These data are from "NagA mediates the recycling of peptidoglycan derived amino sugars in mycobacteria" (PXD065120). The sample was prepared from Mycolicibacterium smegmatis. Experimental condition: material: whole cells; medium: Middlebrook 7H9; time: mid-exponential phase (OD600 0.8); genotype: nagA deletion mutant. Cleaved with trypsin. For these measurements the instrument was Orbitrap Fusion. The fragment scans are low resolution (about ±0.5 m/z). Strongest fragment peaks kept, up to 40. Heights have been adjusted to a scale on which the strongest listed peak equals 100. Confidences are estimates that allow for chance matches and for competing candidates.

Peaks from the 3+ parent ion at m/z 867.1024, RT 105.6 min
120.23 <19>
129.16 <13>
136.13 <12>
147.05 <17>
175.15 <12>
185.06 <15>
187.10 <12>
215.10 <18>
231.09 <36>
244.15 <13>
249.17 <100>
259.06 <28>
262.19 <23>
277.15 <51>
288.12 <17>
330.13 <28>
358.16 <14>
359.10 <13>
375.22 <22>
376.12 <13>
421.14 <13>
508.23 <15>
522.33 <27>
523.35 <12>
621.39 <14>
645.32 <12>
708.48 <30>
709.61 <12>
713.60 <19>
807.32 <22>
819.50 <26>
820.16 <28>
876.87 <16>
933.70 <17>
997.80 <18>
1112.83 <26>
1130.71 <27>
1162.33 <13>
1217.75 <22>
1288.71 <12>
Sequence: EFVDDGAIDPDHASPLLVSVFLDK (confident, 99%)
Molecular formula: C118H179N27O39; Explained intensity: 70%; Cleavages seen: 16 of 23; Precursor neutral mass: 2598.285 Da; Residues the ladder does not order: E1-F2, G6-A7, P10-D11, P15-V18
Ion assignments: 120.23 (imm. F), 129.16 (y1-H2O), 147.05 (y1), 244.15 (y2-H2O), 249.17 (a2), 259.06 (b2-H2O), 262.19 (y2), 277.15 (b2), 358.16 (b3-H2O or y3-NH3), 375.22 (y3), 522.33 (y4), 523.35 (y4 13C), 621.39 (y5), 645.32 (b6-H2O or y12++), 708.48 (y6), 709.61 (y6 13C), 713.60 (y13++), 819.50 (y15++), 876.87 (y16++), 933.70 (y17++), 997.80 (y19++), 1112.83 (y21++), 1130.71 (y10), 1162.33 (y22++), 1217.75 (y11), 1288.71 (y12)